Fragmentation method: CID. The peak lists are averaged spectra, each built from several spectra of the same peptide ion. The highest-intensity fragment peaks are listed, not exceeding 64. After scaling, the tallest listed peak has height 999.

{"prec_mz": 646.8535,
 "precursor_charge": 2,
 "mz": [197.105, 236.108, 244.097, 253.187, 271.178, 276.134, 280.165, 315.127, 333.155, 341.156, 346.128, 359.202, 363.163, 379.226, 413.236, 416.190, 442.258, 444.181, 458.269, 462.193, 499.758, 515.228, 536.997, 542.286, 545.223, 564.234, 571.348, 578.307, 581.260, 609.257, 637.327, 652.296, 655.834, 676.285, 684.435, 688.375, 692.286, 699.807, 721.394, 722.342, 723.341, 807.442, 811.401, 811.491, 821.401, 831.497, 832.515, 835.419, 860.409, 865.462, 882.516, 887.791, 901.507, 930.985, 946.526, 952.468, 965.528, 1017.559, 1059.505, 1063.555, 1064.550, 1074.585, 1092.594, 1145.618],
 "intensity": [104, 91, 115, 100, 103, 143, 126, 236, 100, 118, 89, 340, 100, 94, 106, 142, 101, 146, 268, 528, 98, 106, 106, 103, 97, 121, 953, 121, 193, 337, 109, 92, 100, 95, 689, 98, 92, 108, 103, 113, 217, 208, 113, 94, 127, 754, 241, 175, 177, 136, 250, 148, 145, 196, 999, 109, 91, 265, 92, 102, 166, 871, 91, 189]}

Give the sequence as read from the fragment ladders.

Taking the precursor at m/z 646.8535 with its charge of 2+, we get a neutral mass of 1291.692 Da.

Series: y; read from: C-terminus; start: water plus a proton (19.018):
y? 359.202: +340.184 = a gap (residues unknown)
y? 458.269: +99.067 = V
y? 571.348: +113.079 = L/I
y? 684.435: +113.087 = L/I
y? 831.497: +147.062 = F
y? 946.526: +115.029 = D
y? 1017.559: +71.033 = A
y? 1074.585: +57.026 = G
y? 1145.618: +71.033 = A
Spacing between the final y ion and MH+: 147.08 = F

The b series is read from the N-terminus and starts from a proton (1.007):
b? 276.134: +275.127 = a gap that could be F + Q, or K + M(+15.99)
b? 462.193: +186.059 = a gap that could be A + D, or E + G
b? 609.257: +147.064 = F
b? 722.342: +113.085 = L/I
b? 835.419: +113.077 = L/I

These singly charged ions give only part of the sequence: FAGADFLLV{340.184}. L is written for L/I.

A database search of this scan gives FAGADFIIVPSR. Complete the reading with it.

The gap of 340.184 is PSR, calculated 340.186.
Calculated mass 1291.692 Da; observed 1291.692 Da.

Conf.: 0.99
Identified fragments: b3 = 276.134; int AGAD = 315.127; y3 = 359.202; b5-H2O = 444.181; y4 = 458.269; b5 = 462.193; y5 = 571.348; a6 = 581.260; b6 = 609.257; y6 = 684.435; b7 = 722.342; a8 = 807.442; y7 = 831.497; b8 = 835.419; y8 = 946.526; y9 = 1017.559; y10 = 1074.585; y11 = 1145.618